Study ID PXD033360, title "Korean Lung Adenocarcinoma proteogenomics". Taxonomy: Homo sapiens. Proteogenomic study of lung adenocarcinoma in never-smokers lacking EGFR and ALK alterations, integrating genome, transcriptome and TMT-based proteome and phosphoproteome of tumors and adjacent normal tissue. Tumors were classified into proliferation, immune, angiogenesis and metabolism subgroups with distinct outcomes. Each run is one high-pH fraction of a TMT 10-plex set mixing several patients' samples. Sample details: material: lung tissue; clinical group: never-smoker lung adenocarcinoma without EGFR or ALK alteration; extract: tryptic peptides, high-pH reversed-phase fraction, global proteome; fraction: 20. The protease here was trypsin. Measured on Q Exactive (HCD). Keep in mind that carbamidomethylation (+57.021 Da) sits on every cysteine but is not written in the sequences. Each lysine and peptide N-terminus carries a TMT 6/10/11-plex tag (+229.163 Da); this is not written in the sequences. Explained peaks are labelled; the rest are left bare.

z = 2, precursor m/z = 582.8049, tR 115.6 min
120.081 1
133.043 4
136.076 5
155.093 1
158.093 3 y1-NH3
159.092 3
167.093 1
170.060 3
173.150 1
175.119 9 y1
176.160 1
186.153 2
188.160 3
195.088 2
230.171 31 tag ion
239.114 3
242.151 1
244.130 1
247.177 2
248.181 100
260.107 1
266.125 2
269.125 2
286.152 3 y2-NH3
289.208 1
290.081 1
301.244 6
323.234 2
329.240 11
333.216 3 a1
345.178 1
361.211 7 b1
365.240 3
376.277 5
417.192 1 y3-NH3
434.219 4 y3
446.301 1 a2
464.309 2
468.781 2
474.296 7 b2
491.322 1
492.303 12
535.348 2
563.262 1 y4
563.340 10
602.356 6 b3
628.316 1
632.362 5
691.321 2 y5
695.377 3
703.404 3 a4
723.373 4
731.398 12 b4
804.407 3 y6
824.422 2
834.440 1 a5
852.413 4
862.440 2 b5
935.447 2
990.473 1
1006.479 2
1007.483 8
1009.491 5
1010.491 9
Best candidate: MLQEMQR, probability 99%
Mods: only the fixed ones | Elemental formula: C45[13C]4H86N13[15N]O14S2 | Calculated monoisotopic mass: 1163.5994 Da | Precursor error: -3.6 ppm | Matched intensity: 29% | Bond coverage: 6 of 6 | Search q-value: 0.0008 | Protein match: Guanylate-binding protein 1 (GBP1, P32455) | Location: 505-511 | Stretches of unproven order: none